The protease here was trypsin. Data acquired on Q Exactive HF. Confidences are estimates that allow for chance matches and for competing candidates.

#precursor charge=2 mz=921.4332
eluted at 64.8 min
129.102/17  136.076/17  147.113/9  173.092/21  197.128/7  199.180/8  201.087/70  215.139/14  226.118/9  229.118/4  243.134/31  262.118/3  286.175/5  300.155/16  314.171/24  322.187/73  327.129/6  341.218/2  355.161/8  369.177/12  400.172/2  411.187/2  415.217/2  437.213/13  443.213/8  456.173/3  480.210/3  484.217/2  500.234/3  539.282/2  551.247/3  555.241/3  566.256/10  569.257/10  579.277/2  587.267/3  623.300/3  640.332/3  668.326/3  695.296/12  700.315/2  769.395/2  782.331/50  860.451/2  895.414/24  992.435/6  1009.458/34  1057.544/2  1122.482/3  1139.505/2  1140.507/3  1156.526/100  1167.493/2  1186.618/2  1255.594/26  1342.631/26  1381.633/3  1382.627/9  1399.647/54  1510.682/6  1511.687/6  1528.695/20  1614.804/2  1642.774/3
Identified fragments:
322.187,y2
437.213,y3
566.256,y4
695.296,y5
782.331,y6
895.414,y7
1009.458,y8
1156.526,y9
1255.594,y10
1342.631,y11
1399.647,y12
1528.695,y13
201.087,b2
314.171,b3
443.213,b4
500.234,b5
587.267,b6
992.435,y8-NH3
1139.505,y9-NH3
1381.633,y12-H2O
1382.627,y12-NH3
1510.682,y13-H2O
569.257,b6-H2O
668.326,b7-H2O
173.092,a2
286.175,a3
415.217,a4
215.139,int(EL-CO)
243.134,int(EL)
262.118,int(FN)
300.155,int(LEG)
1140.507,y9-NH3 M+1
1511.687,y13-H2O M+1
Rank 1: AELEGSVFNLSEEDFR - 0.99
Molecular formula: C80H120N20O30 | Calculated mass: 1840.8479 Da | Precursor error: +2.1 ppm | Bond coverage: 13 of 15 | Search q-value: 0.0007 | Residues whose order the peaks leave open: A1-E2, F15-R16